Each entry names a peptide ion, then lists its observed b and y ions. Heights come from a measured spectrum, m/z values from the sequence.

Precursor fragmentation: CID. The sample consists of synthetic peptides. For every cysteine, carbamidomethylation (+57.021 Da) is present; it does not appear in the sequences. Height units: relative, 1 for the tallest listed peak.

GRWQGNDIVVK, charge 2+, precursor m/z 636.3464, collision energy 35
214.130   0.04 b2
246.181   0.29 y2
345.250   0.12 y3
400.209   0.05 b3
407.683   0.04 b7(2+)
458.334   0.52 y4
464.225   0.14 b8(2+)
513.759   0.20 b9(2+)
528.268   0.06 b4
529.785   0.05 y9(2+)
563.294   0.18 b10(2+)
573.361   0.03 y5
585.289   0.02 b5
607.836   0.10 y10(2+)
699.332   0.04 b6
744.425   0.08 y7
814.359   0.85 b7
927.443   0.39 b8
1026.512   1.00 b9
1058.563   0.07 y9
1125.580   0.57 b10

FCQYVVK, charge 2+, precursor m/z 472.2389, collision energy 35
147.113   0.09 y1
246.181   0.16 y2
308.106   0.33 b2
345.250   0.07 y3
436.165   0.05 b3
508.313   0.19 y4
599.228   0.05 b4
636.372   1.00 y5
698.297   0.10 b5
796.402   0.29 y6
797.365   0.23 b6

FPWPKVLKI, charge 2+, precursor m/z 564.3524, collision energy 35
245.128   0.05 b2
260.197   0.05 y2
373.281   0.07 y3
431.208   0.17 b3
434.758   0.07 b7(2+)
442.292   0.45 y7(2+)
472.349   0.05 y4
490.818   0.50 y8(2+)
498.805   1.00 b8(2+)
528.261   0.12 b4
600.444   0.05 y5
697.497   0.31 y6
755.424   0.07 b6
868.508   0.19 b7
883.576   0.21 y7
980.629   0.05 y8
996.603   0.12 b8

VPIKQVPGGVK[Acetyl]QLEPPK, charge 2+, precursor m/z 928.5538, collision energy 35
310.213   0.02 b3
341.218   0.17 y3
438.307   0.07 b4
470.261   0.02 y4
566.366   0.10 b5
583.345   0.01 y5
596.340   0.02 y11(2+)
637.385   0.04 b12(2+)
665.434   0.49 b6
711.404   0.02 y6
758.448   0.01 b14(2+)
762.487   0.02 b7
773.951   0.16 y14(2+)
806.975   0.02 b15(2+)
819.509   0.02 b8
830.493   0.02 y15(2+)
855.501   0.02 b16(2+)
876.530   0.02 b9
879.020   0.10 y16(2+)
881.509   0.04 y7
975.599   0.03 b10
980.578   0.01 y8
1037.599   0.02 y9
1094.620   0.03 y10
1145.704   0.03 b11
1191.673   1.00 y11
1273.763   0.01 b12
1290.742   0.16 y12
1386.847   0.03 b13
1418.800   0.11 y13
1515.889   0.28 b14
1546.895   0.01 y14

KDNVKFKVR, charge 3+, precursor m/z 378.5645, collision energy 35
175.119   0.02 y1
274.187   0.08 y2
275.179   0.25 y4(2+)
339.227   0.04 y5(2+)
358.172   0.08 b3
366.706   0.31 b6(2+)
388.761   0.02 y6(2+)
402.282   0.12 y3
445.782   0.22 y7(2+)
457.241   0.02 b4
503.296   1.00 y8(2+)
549.351   0.20 y4
585.336   0.04 b5

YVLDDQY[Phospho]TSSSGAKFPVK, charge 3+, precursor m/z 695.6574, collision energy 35
263.139   0.15 b2
343.234   0.03 y3
376.223   0.03 b3
460.764   0.01 y9(2+)
490.302   0.04 y4
491.250   0.03 b4
504.280   0.01 y10(2+)
554.803   0.02 y11(2+)
606.277   0.01 b5
618.397   0.02 y5
676.318   0.03 y12(2+)
740.348   0.06 y13(2+)
746.456   0.02 y7
798.335   0.17 b14(2+)
833.488   0.01 y8
855.375   0.31 y15(2+)
871.869   0.02 b15(2+)
911.917   1.00 y16(2+)
920.520   0.01 y9
961.451   0.03 y17(2+)
969.930   0.02 b17(2+)
977.365   0.01 b7

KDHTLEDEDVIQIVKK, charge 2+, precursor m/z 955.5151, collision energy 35
275.208   0.02 y2
374.276   0.06 y3
381.188   0.05 b3
482.236   0.03 b4
487.360   0.06 y4
542.233   0.02 b9(2+)
591.767   0.08 b10(2+)
595.320   0.08 b5
615.419   0.10 y5
648.309   0.08 b11(2+)
712.339   0.28 b12(2+)
714.901   0.01 y12(2+)
724.362   0.14 b6
728.503   0.11 y6
765.425   0.04 y13(2+)
768.881   0.31 b13(2+)
818.415   0.38 b14(2+)
827.571   0.28 y7
833.954   1.00 y14(2+)
839.389   0.28 b7
882.462   0.36 b15(2+)
891.468   0.71 y15(2+)
942.598   0.09 y8
968.432   0.06 b8
1071.641   0.31 y9
1083.459   0.21 b9
1182.527   0.16 b10
1186.668   0.26 y10
1295.611   0.22 b11
1315.710   0.28 y11
1423.670   0.14 b12
1428.794   0.21 y12
1529.842   0.14 y13
1536.754   0.21 b13
1635.822   0.24 b14
1666.901   0.04 y14

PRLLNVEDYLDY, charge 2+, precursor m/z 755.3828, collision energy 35
254.161   0.02 b2
297.108   0.11 y2
367.245   0.02 b3
410.192   0.05 y3
411.745   0.01 b7(2+)
469.259   0.09 b8(2+)
480.329   0.09 b4
550.790   0.22 b9(2+)
573.255   0.08 y4
594.372   0.17 b5
607.332   0.14 b10(2+)
664.846   1.00 b11(2+)
688.282   0.03 y5
693.441   0.18 b6
817.325   0.04 y6
822.483   0.17 b7
916.393   0.03 y7
937.510   0.28 b8
1030.436   0.02 y8
1100.573   0.27 b9
1213.658   0.30 b10
1256.604   0.01 y10
1328.684   0.05 b11

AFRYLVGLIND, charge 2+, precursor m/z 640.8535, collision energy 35
248.088   0.33 y2
326.184   0.01 b5(2+)
361.172   0.35 y3
375.214   0.13 b3
375.719   0.04 b6(2+)
460.771   0.13 b8(2+)
474.256   0.04 y4
517.313   0.32 b9(2+)
531.277   0.41 y5
538.277   0.04 b4
574.335   0.39 b10(2+)
605.335   0.02 y10(2+)
630.346   0.19 y6
651.361   0.29 b5
743.430   0.02 y7
750.430   0.99 b6
807.451   0.10 b7
906.493   0.15 y8
920.535   1.00 b8
1033.619   0.92 b9
1062.594   0.03 y9

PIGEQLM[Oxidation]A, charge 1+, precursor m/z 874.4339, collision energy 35
350.174   0.04 y3
397.208   0.21 b4
478.233   0.10 y4
525.267   0.40 b5
607.276   0.02 y5
638.351   1.00 b6
664.297   0.18 y6
777.381   0.08 y7
785.386   0.79 b7

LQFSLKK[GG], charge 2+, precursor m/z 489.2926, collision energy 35
242.150   0.38 b2
261.156   0.05 y1
389.251   0.14 y2
432.751   0.17 y6(2+)
476.250   0.03 b4
502.335   0.05 y3
589.367   0.23 y4
717.429   0.03 b6
736.435   1.00 y5
864.494   0.02 y6

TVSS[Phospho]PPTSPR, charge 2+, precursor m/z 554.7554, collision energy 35
175.119   0.11 y1
201.123   0.24 b2
272.172   0.12 y2
279.156   0.02 y5(2+)
288.155   0.04 b3
327.682   0.08 y6(2+)
359.204   0.10 y3
411.181   0.03 y7(2+)
455.154   0.27 b4
460.251   0.14 y4
504.232   0.09 y9(2+)
649.259   0.04 b6
654.357   0.55 y6
750.307   0.05 b7
821.355   0.07 y7
837.339   0.02 b8
908.387   1.00 y8
934.392   0.09 b9

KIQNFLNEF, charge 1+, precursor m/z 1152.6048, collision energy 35
370.245   0.03 b3
409.172   0.01 y3
484.288   0.06 b4
522.256   0.02 y4
631.356   0.16 b5
669.324   0.02 y5
744.440   0.48 b6
783.367   0.04 y6
858.483   0.32 b7
911.426   0.08 y7
987.526   1.00 b8
1024.510   0.05 y8